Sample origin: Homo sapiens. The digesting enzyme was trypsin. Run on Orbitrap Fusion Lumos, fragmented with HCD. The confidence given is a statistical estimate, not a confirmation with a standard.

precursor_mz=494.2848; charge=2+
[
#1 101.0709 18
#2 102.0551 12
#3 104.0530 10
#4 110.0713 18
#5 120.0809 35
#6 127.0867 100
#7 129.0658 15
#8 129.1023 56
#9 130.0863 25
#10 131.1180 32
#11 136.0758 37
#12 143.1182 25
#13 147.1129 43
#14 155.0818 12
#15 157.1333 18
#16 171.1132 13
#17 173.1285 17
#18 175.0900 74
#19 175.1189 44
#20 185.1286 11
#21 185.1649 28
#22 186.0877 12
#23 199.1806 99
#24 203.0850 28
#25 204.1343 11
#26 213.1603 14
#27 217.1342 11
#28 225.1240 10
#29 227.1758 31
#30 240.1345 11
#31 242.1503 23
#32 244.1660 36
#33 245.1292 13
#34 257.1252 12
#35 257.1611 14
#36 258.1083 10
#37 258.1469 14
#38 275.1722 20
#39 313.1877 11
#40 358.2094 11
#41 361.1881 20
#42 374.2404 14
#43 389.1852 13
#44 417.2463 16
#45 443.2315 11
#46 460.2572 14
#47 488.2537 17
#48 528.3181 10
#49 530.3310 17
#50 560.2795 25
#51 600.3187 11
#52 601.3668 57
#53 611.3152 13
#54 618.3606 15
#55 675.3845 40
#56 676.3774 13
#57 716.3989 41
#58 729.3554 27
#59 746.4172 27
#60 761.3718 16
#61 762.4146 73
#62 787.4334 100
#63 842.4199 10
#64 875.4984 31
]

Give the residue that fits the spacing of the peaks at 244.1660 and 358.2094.
A residue mass of 114.0429, that of asparagine (N), matches the observed gap of 114.0434.

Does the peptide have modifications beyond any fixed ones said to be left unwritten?
The answer is no.

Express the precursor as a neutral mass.
It comes to 986.555 Da, via (m/z − 1.00728) × 2.

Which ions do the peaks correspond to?
147.11 y1+; 244.17 y2+; 358.21 y3+; 528.32 y5+; 675.38 y6+; 746.42 y7+; 242.15 b2+; 313.19 b3+; 460.26 b4+; 129.10 y1-H2O+; 130.09 y1-NH3+; 225.12 b2-NH3+; 443.23 b4-NH3+; 101.07 Q immonium; 120.08 F immonium

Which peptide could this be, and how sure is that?
LQAFGLNPK (very strong)

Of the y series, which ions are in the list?
y1, y2, y3, y5, y6 and y7.

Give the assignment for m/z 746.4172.
The ion y7+ accounts for m/z 746.4172: the last 7 residues (AFGLNPK), charge 1+.

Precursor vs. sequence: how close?
Using the theoretical m/z of 494.2847, one obtains an error of +0.1 ppm.